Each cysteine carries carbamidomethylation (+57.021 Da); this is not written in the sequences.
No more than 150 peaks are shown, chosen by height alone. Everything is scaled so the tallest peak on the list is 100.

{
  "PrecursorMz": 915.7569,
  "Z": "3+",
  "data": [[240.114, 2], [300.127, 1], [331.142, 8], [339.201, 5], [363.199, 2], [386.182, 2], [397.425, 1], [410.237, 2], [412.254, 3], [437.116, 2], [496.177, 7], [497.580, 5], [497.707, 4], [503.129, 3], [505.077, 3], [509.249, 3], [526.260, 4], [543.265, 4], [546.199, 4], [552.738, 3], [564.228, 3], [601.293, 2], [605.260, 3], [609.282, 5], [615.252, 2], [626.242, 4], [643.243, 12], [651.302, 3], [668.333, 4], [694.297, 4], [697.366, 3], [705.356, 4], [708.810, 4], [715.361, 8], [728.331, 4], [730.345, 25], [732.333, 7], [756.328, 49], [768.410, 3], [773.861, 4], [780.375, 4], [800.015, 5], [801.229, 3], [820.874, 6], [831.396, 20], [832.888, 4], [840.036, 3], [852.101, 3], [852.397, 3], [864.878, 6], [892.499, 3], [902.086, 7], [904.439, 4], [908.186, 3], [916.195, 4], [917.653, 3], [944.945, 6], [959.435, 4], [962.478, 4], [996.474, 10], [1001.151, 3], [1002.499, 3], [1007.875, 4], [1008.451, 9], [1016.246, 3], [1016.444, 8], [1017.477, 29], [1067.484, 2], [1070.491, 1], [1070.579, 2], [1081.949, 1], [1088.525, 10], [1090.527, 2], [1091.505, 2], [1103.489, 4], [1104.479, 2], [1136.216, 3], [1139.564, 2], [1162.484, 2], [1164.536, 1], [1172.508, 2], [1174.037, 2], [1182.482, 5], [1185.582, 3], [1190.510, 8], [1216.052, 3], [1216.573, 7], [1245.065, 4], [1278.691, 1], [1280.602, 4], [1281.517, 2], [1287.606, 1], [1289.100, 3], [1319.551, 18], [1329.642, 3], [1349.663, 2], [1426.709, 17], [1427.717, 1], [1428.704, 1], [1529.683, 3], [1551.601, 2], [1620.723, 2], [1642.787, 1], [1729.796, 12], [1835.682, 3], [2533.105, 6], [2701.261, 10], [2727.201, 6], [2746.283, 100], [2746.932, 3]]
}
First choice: DHQDFLPYSSEPLQAWTGFYTSR (0.99)
Mods: none
Formula: C126H173N31O39
Theoretical neutral mass: 2744.2507 Da
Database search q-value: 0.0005
From protein: Epididymis-specific alpha-mannosidase (Man2b2, O54782)
Residues: 343-365
Precursor neutral mass: 2744.249 Da
Peak assignments: int PLQ (339.201); y3+ (363.199); int QAW (386.182); int PLQA (410.237); b4+ (496.177); y8++ (509.249); y4+ (526.260); int PYSSE (564.228); a5+ (615.252); b5+ (643.243); int PLQAWT (697.366); b12++ (708.810); a6+ (728.331); y6+ (730.345); b6+ (756.328); b14-NH3++ (820.874); y7+ (831.396); b17++ (1008.451); b8+ (1016.444); y8+ (1017.477); y9-H2O+ (1070.491); y9+ (1088.525); b9+ (1103.489); b10-H2O+ (1172.508); y20-H2O++ (1174.037); b10+ (1190.510); y10+ (1216.573); b11+ (1319.551); y11+ (1329.642); y12+ (1426.709); y12+ isotope (1427.717); b13+ (1529.683); y14+ (1642.787); y15+ (1729.796)

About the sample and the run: The sample was sourced from Mus musculus. Recorded for this sample: material: sperm from caudal epididymis; time: 8 weeks old; multiplexed genotypes: Tmem232 knockout and wild type. Digested with trypsin. Which instrument? timsTOF Pro. Fragment m/z values are singly charged equivalents where a charge could be assigned, and as recorded otherwise.